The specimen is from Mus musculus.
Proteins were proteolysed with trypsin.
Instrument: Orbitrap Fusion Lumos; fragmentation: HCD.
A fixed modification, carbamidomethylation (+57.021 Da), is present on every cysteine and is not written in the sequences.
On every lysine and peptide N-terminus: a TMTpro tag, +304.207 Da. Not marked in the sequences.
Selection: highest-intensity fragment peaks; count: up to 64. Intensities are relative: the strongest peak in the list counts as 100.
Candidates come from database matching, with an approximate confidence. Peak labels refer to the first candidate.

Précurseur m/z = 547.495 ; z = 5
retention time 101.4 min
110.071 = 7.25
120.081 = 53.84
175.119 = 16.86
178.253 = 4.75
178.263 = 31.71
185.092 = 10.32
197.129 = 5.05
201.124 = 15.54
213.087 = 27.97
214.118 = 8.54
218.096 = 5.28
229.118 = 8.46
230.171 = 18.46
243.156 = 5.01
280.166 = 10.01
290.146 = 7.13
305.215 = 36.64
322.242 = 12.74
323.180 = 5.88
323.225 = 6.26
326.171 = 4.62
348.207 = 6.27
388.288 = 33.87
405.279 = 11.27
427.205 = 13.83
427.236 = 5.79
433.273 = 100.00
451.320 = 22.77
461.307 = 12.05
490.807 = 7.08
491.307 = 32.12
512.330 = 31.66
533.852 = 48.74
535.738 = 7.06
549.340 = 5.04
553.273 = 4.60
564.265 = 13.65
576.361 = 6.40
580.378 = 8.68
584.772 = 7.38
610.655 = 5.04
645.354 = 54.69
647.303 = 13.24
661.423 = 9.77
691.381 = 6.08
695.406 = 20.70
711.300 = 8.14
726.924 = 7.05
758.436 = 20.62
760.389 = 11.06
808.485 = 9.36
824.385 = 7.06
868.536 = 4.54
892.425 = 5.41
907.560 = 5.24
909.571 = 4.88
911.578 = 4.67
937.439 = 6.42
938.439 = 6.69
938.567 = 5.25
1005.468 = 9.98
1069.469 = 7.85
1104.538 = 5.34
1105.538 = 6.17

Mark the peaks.
175.119: y1 +R | 290.146: y2 +D | 427.205: y3 +H | 564.265: y4 +H | 711.300: y5 +M(+15.99) | 824.385: y6 +L | 1069.469: y8 +NM | 584.772: y9^2 +V | 433.273: b1 +Q | 645.354: b3 +PD | 758.436: b4 +L | 726.924: b7^2 +FKD | 647.303: y5-CH4SO | 760.389: y6-CH4SO | 1005.468: y8-CH4SO | 1104.538: y9-CH4SO | 405.279: a1 | 326.171: internal PDL | 661.423: internal KDI | 695.406: internal FKD | 808.485: internal DLFK | 110.071: imm H | 120.081: imm F | 305.215: intact tag | 1105.538: y9-CH4SO 13C

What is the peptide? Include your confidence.
* QPDLFKDIVNMLM(+15.99)HHDR	0.99

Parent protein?
Glycogen phosphorylase, muscle form (Pygm, Q9WUB3), residues 755 to 771 (shared; other genes: 1).

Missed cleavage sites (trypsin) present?
The number of missed sites is 1: after K6.

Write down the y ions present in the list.
y1, y2, y3, y4, y5, y6, y8 and y9.

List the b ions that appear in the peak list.
b1, b3, b4 and b7.